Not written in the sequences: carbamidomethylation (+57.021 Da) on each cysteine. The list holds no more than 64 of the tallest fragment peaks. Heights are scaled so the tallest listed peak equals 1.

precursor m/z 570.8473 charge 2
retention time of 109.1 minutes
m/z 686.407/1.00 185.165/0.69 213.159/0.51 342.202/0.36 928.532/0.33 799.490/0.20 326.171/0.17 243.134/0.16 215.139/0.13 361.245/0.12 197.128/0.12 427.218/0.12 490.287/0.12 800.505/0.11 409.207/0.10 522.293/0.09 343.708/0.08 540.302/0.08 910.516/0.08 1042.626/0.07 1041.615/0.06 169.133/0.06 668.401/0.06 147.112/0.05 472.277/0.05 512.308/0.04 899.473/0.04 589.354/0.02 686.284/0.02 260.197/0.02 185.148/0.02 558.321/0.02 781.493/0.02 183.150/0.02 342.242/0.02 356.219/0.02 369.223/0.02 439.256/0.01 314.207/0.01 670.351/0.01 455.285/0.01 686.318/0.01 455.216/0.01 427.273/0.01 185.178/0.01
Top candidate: VLEIPVETLK
ID confidence: 99%
Elemental formula: C53H93N11O16 | Intensity explained: 90% | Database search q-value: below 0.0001 | Precursor neutral mass: 1139.680 Da
Identified fragments:
- y1, 147.112
- PV-CO internal, 169.133
- a2, 185.165
- PV internal, 197.128
- b2, 213.159
- TL internal, 215.139
- LE internal, 243.134
- y2, 260.197
- a3, 314.207
- PVE internal, 326.171
- b3, 342.202
- y6++, 343.708
- LEI internal, 356.219
- y3, 361.245
- PVET internal, 427.218
- EIPV internal, 439.256
- b4, 455.285
- y4-H2O, 472.277
- y4, 490.287
- y9-H2O++, 512.308
- PVETL internal, 540.302
- y5, 589.354
- y6-H2O, 668.401
- y6, 686.407
- y7, 799.490
- y8-H2O, 910.516
- y8, 928.532
- y9, 1041.615
- y9 13C, 1042.626

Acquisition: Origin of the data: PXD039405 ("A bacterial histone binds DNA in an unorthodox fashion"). Sample details: organism: Bdellovibrio bacteriovorus; material: cells; extract: whole cell extract; method: Q Exactive, HCD, 120 min gradient. Proteolysis was carried out with trypsin. These are HCD spectra.